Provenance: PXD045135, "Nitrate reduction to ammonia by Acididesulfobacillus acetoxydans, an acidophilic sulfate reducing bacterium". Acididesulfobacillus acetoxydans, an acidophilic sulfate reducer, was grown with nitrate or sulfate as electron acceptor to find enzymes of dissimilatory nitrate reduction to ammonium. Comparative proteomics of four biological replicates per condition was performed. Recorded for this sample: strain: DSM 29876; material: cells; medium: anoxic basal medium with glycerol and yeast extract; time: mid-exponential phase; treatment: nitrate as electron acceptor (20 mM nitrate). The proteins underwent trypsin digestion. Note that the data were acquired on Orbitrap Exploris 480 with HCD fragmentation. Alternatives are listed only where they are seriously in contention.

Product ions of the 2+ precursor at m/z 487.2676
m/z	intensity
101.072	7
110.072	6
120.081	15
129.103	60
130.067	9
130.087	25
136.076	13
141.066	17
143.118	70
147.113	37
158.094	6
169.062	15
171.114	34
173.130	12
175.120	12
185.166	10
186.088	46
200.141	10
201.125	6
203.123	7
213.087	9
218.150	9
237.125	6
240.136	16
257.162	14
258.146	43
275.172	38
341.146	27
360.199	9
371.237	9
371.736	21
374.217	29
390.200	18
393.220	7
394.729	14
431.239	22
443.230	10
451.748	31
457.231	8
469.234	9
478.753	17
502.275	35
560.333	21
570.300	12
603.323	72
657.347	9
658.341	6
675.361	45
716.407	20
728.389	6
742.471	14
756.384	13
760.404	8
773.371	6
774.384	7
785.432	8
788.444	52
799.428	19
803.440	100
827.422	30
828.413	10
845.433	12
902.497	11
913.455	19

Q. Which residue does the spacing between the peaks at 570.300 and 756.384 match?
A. A residue mass of 186.079, that of tryptophan (W), matches the observed gap of 186.084.

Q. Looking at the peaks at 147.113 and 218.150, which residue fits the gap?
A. The peaks are 71.037 apart, matching alanine (A) with residue mass 71.037.

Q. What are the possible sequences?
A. ANIDRWAK, 0.99

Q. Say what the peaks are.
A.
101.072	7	?
110.072	6	?
120.081	15	?
129.103	60	y1-H2O+
130.067	9	?
130.087	25	y1-NH3+
136.076	13	?
141.066	17	?
143.118	70	?
147.113	37	y1+
158.094	6	a2+
169.062	15	b2-NH3+
171.114	34	?
173.130	12	?
175.120	12	?
185.166	10	?
186.088	46	b2+
200.141	10	y2-H2O+
201.125	6	y2-NH3+
203.123	7	?
213.087	9	?
218.150	9	y2+
237.125	6	?
240.136	16	?
257.162	14	?
258.146	43	?
275.172	38	?
341.146	27	?
360.199	9	?
371.237	9	?
371.736	21	?
374.217	29	?
390.200	18	?
393.220	7	?
394.729	14	y6++
431.239	22	?
443.230	10	y7-NH3++
451.748	31	y7++
457.231	8	?
469.234	9	?
478.753	17	prec-NH3++
502.275	35	?
560.333	21	y4+
570.300	12	b5+
603.323	72	?
657.347	9	y5-H2O+
658.341	6	y5-NH3+
675.361	45	y5+
716.407	20	?
728.389	6	a6+
742.471	14	?
756.384	13	b6+
760.404	8	?
773.371	6	?
774.384	7	?
785.432	8	?
788.444	52	y6+
799.428	19	a7+
803.440	100	?
827.422	30	b7+
828.413	10	?
845.433	12	?
902.497	11	y7+
913.455	19	?
Apparently also in the isolation window: AVSLTAAGQR/2 at m/z 487.28, with b2+ 171.114, y1+ 175.120, b3+ 258.146, y3+ 360.199, y4+ 431.239, y5+ 502.275, y6+ 603.323, y7+ 716.407, y8+ 803.440